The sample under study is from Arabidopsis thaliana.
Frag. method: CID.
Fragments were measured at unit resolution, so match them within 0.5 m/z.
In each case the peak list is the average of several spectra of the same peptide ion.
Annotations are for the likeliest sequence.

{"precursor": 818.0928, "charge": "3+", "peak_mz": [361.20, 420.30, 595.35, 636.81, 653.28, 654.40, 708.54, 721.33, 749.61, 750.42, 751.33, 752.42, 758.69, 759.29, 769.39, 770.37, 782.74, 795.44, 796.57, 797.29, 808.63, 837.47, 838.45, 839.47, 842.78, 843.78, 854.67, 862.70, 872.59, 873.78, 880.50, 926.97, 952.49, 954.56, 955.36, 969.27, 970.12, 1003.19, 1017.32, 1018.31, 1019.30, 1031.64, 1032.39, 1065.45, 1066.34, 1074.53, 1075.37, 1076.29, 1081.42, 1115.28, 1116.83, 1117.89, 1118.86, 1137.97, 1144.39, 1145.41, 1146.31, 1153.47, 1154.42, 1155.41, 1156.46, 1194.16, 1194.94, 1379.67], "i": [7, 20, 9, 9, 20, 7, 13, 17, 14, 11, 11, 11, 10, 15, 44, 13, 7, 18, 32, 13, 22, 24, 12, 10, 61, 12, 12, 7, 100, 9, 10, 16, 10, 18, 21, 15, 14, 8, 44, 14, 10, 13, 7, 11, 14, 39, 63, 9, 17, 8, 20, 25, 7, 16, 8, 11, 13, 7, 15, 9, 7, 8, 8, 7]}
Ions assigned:
595.35  y4
708.54  y5
837.47  y6
952.49  y7
749.61  y9++
842.78  y11++
1017.32  y14++
420.30  b1
769.39  b4
955.36  b6
808.63  b9++
872.59  b10++
1003.19  b12++
1074.53  b13-H2O++ or b13-NH3++
770.37  b4 isotope
838.45  y6 isotope
Proposed peptide: [+304.2054]-DFSDGELK[+304.2054]DELFC[+57.0215]IR
Confidence in the match: 0.99
Molecular formula: C94[13C]14H170N26[15N]2O34S
Bonds covered: 8 of 14
Stretches of unproven order: F2-D4, G5-E6, L7-K8, C13-R15